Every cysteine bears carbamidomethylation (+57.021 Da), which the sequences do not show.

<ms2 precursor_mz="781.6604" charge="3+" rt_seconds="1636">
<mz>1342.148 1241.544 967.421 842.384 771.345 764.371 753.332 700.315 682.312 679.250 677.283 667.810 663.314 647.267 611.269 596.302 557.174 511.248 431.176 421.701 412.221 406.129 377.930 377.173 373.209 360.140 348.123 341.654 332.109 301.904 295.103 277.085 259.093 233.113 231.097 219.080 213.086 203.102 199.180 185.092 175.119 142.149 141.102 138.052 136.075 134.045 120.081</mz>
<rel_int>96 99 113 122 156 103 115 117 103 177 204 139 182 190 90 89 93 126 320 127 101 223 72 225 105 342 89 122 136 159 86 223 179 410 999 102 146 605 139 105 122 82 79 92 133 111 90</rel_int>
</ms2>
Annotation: y1 = 134.045, a2 = 203.102, b2-H2O = 213.086, int(AM[Oxidation]) = 219.080, b2 = 231.097, y2 = 233.113, int(EE) = 259.093, int(M[Oxidation]E) = 277.085, int(AM[Oxidation]E) = 348.123, b3 = 360.140, int(M[Oxidation]EE) = 406.129, int(PATAA) = 412.221, b4 = 431.176, b7 = 700.315, b8-H2O = 753.332, b8 = 771.345, b9 = 842.384
Leading candidate: TEEAPATAATTTETGDSAM[Oxidation]EEVD, very likely, 90%
Formula: C92H147N23O46S; Calculated mass: 2341.9591 Da; Mass error: +0.1 ppm; Intensity explained: 54%; Cleavages seen: 8 of 22; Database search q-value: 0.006; Neutral mass: 2341.959 Da; Order not fixed by the main ion series: T1-E2, P5-T7, T10-E21

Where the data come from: Enzyme used for proteolysis: trypsin. How were the spectra acquired? On Q Exactive, using HCD.